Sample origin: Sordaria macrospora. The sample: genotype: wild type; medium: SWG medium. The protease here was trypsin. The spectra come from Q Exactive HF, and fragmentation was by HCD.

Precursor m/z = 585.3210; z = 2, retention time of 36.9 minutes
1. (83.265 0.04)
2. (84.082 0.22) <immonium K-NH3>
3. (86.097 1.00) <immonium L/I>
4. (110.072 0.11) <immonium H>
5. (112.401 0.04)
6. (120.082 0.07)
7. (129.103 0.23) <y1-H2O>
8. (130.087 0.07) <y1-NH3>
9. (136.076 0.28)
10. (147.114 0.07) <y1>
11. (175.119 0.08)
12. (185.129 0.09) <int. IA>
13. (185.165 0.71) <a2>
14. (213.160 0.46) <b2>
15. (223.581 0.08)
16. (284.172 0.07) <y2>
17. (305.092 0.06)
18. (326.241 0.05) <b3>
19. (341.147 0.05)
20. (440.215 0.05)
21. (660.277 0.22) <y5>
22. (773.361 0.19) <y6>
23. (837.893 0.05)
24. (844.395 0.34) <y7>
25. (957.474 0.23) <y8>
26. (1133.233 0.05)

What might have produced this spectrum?
LVIALC(cam)SEHK
Match probability: 0.99
Alternatives: none close

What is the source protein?
40S ribosomal protein S12 (SMACR_02194, A0A8S8ZUY9), residues 80 to 89.

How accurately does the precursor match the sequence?
That is an error of 0.0 ppm, since the calculated m/z is 585.3210.

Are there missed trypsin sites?
No missed sites.

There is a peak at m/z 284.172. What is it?
The signal at m/z 284.172 corresponds to y2, namely the last 2 residues (HK), charge 1+.